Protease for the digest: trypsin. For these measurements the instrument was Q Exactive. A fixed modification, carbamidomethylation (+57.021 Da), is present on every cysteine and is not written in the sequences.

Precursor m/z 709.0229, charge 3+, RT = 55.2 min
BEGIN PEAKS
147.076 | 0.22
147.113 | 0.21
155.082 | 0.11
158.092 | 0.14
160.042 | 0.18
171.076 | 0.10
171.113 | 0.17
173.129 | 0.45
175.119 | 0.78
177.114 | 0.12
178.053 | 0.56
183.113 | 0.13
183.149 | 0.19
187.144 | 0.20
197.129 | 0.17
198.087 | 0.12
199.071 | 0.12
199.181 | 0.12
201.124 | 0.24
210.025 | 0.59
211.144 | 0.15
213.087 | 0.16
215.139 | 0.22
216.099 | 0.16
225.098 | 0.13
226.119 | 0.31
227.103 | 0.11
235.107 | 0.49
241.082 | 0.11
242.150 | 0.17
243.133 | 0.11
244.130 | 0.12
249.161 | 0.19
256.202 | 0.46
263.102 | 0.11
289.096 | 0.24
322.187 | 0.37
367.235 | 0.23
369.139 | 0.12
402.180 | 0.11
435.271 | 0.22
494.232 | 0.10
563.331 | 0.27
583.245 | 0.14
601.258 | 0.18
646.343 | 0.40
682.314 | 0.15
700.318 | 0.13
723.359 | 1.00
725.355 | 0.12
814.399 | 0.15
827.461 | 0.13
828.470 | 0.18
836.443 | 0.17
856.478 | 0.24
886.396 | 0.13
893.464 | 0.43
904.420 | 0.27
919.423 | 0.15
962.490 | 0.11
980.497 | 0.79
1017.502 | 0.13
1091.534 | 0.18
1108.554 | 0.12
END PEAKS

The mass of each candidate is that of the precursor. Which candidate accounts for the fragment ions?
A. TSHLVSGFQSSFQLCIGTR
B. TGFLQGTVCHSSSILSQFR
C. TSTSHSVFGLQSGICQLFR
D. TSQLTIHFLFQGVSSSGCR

It is C, TSTSHSVFGLQSGICQLFR. The matched b and y ions number 1 for A, 2 for B, 13 for C and 1 for D.

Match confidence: 99%
Fragment annotation: {"y1-NH3": 158.092, "b2-H2O": 171.076, "y1": 175.119, "y2": 322.187, "internal ICQ": 402.180, "y3": 435.271, "y4": 563.331, "b6-H2O": 583.245, "b6": 601.258, "b7-H2O": 682.314, "b7": 700.318, "y5": 723.359, "y6": 836.443, "b9-H2O": 886.396, "y7": 893.464, "b9": 904.420, "y8-H2O": 962.490, "y8": 980.497, "b10": 1017.502, "y9-NH3": 1091.534, "y9": 1108.554}